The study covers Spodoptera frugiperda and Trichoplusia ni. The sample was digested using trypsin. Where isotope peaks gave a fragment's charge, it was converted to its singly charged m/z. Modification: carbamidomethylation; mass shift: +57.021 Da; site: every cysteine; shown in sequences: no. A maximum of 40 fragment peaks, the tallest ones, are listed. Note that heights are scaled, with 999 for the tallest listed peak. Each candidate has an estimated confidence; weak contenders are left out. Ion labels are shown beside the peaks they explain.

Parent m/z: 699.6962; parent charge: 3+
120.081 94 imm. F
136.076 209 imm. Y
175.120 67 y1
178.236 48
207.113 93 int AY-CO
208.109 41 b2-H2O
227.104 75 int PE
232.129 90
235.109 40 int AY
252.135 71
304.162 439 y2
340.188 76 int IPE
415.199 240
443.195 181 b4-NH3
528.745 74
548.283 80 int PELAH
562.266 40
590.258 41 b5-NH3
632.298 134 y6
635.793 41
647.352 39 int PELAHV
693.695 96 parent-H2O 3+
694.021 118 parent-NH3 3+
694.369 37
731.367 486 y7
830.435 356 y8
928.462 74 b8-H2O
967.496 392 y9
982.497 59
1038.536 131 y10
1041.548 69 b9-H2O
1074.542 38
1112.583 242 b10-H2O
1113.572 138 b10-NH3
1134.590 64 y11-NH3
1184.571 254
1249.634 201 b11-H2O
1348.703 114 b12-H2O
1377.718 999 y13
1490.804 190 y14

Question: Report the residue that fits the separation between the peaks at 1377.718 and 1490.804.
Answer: The residue matching the gap of 113.086 is leucine or isoleucine (L/I), residue mass 113.084.

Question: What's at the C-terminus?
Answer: Arginine (R)

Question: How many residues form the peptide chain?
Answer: A total of 19 residues.

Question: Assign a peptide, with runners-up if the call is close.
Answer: QPAYFIPELAHVVAAADER [0.99]